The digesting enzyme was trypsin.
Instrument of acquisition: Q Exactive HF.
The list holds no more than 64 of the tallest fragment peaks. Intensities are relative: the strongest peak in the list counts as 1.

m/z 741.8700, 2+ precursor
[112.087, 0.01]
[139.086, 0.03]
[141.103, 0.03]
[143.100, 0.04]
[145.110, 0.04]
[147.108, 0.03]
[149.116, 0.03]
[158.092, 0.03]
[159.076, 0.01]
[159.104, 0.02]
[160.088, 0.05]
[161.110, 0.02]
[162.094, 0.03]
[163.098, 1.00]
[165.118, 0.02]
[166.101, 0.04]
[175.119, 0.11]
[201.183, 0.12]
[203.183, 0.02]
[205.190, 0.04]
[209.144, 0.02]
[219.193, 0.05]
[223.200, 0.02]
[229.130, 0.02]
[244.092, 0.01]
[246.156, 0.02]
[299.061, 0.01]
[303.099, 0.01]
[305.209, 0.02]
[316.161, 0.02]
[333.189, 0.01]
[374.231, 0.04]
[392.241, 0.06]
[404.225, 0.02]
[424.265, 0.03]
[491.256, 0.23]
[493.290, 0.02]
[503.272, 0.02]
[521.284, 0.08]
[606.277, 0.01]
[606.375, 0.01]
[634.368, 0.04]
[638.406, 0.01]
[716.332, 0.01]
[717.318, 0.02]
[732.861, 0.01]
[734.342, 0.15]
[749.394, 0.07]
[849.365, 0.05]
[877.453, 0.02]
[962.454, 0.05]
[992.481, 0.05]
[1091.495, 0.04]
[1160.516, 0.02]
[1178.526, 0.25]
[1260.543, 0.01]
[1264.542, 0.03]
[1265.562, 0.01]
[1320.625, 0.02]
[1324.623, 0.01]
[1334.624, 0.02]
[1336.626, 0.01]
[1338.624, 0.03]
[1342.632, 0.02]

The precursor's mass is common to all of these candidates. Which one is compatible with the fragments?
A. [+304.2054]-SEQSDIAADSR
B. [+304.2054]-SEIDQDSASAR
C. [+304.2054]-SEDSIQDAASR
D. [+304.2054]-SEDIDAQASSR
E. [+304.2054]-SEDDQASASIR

The answer is B. Matching b and y ions: 5 for A, 16 for B, 7 for C, 7 for D and 5 for E.

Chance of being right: 99%
Fragment matches: y1 = 175.12, y2 = 246.16, y3 = 333.19, y4 = 404.23, y5 = 491.26, y6 = 606.28, y7 = 734.34, y8 = 849.37, y9 = 962.45, y10 = 1091.50, b1 = 392.24, b2 = 521.28, b3 = 634.37, b4 = 749.39, b5 = 877.45, b6 = 992.48, y1-NH3 = 158.09, y2-NH3 = 229.13, y3-NH3 = 316.16, y7-H2O = 716.33, y7-NH3 = 717.32, b2-H2O = 503.27, a2 = 493.29, a3 = 606.38, parent-H2O^2+ = 732.86, imm(R-NH3) = 112.09